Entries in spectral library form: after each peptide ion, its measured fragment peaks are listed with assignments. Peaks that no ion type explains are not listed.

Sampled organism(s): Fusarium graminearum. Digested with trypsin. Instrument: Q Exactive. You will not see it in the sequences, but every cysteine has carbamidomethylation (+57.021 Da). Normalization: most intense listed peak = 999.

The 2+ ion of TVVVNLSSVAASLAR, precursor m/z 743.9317
1286.743, int 270 (y13)
1187.679, int 437 (y12)
1088.610, int 822 (y11)
974.566, int 315 (y10)
861.481, int 999 (y9)
774.449, int 327 (y8)
687.417, int 132 (y7)
588.345, int 315 (y6)
517.310, int 140 (y5)
513.302, int 65 (b5)
313.188, int 170 (int(VVN))
300.193, int 606 (b3)
282.181, int 94 (b3-H2O)
214.119, int 133 (int(VN))
201.124, int 965 (b2)
199.145, int 106 (int(VV))
175.120, int 115 (y1)
173.129, int 719 (a2)
171.149, int 134 (int(VV-CO))
P(correct): 99%

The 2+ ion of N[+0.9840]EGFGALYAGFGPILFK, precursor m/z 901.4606
1353.751, int 514 (y13)
1225.685, int 404 (y11)
1112.626, int 999 (y10)
949.554, int 918 (y9)
878.517, int 684 (y8)
674.427, int 588 (y6)
617.406, int 275 (y5)
577.226, int 280 (b6)
407.268, int 246 (y3)
333.158, int 182 (int(GFGA))
302.100, int 384 (b3)
294.181, int 212 (y2)
262.119, int 212 (int(GFG))
245.076, int 310 (b2)
211.144, int 171 (int(PI))
205.098, int 144 (int(GF))
183.149, int 181 (int(PI-CO))
177.101, int 150 (int(GF-CO))
147.113, int 193 (y1)
P(correct): 98%

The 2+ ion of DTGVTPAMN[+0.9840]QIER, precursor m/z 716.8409
1216.594, int 28 (y11)
1060.513, int 402 (y9)
1043.483, int 25 (y9-NH3)
1042.503, int 19 (y9-H2O)
959.464, int 999 (y8)
942.437, int 43 (y8-NH3)
941.450, int 23 (y8-H2O)
862.410, int 127 (y7)
791.373, int 143 (y6)
660.332, int 207 (y5)
643.302, int 27 (y5-NH3)
571.276, int 16 (b6)
545.306, int 504 (y4)
530.760, int 59 (y9 2+)
528.282, int 30 (y4-NH3)
527.295, int 39 (y4-H2O)
521.752, int 22 (y9-H2O 2+)
480.236, int 213 (y8 2+)
474.221, int 111 (b5)
456.208, int 67 (b5-H2O)
446.225, int 31 (a5)
417.246, int 23 (y3)
415.165, int 23 (int(PAMN[+0.9840]))
373.173, int 112 (b4)
355.162, int 31 (b4-H2O)
345.178, int 169 (a4)
304.161, int 37 (y2)
274.104, int 214 (b3)
270.146, int 29 (int(TPA))
258.145, int 158 (int(TGV))
256.093, int 470 (b3-H2O)
244.095, int 18 (int(N[+0.9840]Q))
240.135, int 43 (int(TGV-H2O))
217.083, int 114 (b2)
201.124, int 105 (int(VT))
199.108, int 38 (int(TP))
199.072, int 137 (b2-H2O)
189.088, int 77 (a2)
175.119, int 142 (y1)
171.113, int 19 (int(TP-CO))
169.098, int 77 (int(PA))
159.077, int 22 (int(TG))
157.097, int 46 (int(GV))
141.102, int 30 (int(PA-CO))
129.103, int 150 (int(GV-CO))
104.053, int 16 (immonium M)
P(correct): 99%